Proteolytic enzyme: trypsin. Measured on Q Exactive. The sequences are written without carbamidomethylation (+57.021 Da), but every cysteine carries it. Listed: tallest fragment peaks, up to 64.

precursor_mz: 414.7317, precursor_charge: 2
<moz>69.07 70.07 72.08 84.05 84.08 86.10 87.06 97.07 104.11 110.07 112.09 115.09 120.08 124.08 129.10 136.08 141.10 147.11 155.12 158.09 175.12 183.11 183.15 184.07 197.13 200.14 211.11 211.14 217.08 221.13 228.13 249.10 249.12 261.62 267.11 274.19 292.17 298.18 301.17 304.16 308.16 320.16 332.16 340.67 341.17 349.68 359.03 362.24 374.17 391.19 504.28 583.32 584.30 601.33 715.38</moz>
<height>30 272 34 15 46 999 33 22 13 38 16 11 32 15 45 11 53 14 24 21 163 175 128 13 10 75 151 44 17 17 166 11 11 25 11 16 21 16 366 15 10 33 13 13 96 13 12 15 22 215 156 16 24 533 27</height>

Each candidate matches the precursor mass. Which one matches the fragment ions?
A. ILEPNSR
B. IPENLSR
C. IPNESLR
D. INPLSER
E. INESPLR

Selected: D, INPLSER.

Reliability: 0.99
Ion assignments:
70.07 imm. P
84.05 imm. E-H2O
86.10 imm. L/I
87.06 imm. N
112.09 imm. R-NH3
158.09 y1-NH3
175.12 y1
183.15 int. PL-CO
200.14 a2
211.11 b2-NH3
211.14 int. PL
217.08 int. SE
228.13 b2
292.17 y5-H2O^2
298.18 int. PLS
301.17 y5^2
304.16 y2
308.16 b3-NH3
349.68 y6-NH3^2
374.17 y3-NH3
391.19 y3
504.28 y4
583.32 y5-H2O
584.30 y5-NH3
601.33 y5
715.38 y6